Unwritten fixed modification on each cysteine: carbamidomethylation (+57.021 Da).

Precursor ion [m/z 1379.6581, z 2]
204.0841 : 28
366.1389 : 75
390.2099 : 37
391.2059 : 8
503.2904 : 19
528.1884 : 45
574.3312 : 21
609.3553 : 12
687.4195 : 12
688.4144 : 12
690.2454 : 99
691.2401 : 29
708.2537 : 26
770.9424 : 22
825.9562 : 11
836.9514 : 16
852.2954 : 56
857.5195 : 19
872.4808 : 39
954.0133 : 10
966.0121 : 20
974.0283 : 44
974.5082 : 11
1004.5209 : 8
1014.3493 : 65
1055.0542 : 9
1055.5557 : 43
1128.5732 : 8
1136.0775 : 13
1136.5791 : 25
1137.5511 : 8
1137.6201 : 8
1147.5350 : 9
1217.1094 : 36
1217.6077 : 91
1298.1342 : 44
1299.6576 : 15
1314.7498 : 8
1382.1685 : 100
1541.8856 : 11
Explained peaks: 1217.6077: Y5++ 13C, 366.1389: ox HexHexNAc, 528.1884: ox Hex2HexNAc, 974.0283: Y2++, 1055.5557: Y3++ 13C, 872.4808: Y1++, 390.2099: y(3)+, 1217.1094: Y5++, 204.0841: ox HexNAc, 1136.5791: Y4++ 13C, 770.9424: Y0++, 574.3312: y(5)+, 857.5195: y(8)+, 503.2904: y(4)+, 1136.0775: Y4++, 687.4195: y(6)+, 1055.0542: Y3++
Leading candidate: N[Glycan:HexNAc2Hex5]LTNQLGLLAINTR selected as M+1
Est. probability: 0.90
Mods: an N-glycan of composition HexNAc2Hex5 on N1; Molecular formula: C112H193N23O56; Protein: Myeloperoxidase (Mpo, P11247); Position in protein: 329-342; Species: Mus musculus; Residues the ladder does not order: N1-L6, G7-L8, N12-R14

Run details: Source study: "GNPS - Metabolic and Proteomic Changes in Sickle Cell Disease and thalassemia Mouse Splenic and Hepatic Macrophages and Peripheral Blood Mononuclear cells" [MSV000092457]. This one is from Mus musculus. The sample: material: spleen macrophages; health: beta-thalassemia; genotype: Hbbth3/+ (heterozygous beta1/beta2 globin deletion). For digestion, trypsin was used. The data come from timsTOF Pro 2.